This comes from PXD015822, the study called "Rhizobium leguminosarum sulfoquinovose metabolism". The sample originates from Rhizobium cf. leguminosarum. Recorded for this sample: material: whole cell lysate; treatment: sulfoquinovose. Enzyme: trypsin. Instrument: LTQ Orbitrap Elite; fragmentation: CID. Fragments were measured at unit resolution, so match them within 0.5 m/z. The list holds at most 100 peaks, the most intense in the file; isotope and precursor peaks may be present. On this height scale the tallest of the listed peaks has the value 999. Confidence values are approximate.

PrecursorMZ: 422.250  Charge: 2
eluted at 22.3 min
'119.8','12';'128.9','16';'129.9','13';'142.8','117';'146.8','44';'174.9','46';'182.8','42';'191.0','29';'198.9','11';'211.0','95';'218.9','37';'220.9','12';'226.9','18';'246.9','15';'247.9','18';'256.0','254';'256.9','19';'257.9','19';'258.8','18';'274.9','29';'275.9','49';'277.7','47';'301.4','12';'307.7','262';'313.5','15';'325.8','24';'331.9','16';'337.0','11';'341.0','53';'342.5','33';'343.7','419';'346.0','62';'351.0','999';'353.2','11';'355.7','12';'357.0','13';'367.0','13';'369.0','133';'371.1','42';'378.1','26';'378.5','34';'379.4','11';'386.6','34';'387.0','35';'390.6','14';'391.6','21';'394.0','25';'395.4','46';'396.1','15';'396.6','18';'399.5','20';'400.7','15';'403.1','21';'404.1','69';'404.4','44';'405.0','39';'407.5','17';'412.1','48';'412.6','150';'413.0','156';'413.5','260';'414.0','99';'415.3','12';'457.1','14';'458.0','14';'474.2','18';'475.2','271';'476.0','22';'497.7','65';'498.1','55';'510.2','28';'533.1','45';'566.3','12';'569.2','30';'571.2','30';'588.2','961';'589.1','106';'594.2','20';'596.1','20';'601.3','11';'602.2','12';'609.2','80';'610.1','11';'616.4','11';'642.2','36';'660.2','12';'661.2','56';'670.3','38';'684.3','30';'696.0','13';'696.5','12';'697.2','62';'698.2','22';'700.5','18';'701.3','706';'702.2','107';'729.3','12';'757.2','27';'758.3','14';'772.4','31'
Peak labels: 351.0 [y(6)++], 588.2 [y(5)], 701.3 [y(6)], 475.2 [y(4)], 256.0 [b(3)], 413.0 [p-H2O++], 369.0 [b(4)], 142.8 [b(2)], 702.2 [y(6) isotope], 589.1 [y(5) isotope], 697.2 [b(7)], 346.0 [y(3)], 498.1 [b(5)], 386.6 [y(7)++], 772.4 [y(7)], 569.2 [b(6)], 571.2 [y(5)-NH3], 684.3 [y(6)-NH3], 274.9 [y(2)], 698.2 [b(7) isotope], 476.0 [y(4) isotope]
Candidates:
#1 AAIIEAQK - 0.99
Formula: C37H66N10O12
Matched intensity: 57%
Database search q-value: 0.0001
Neutral mass: 842.485 Da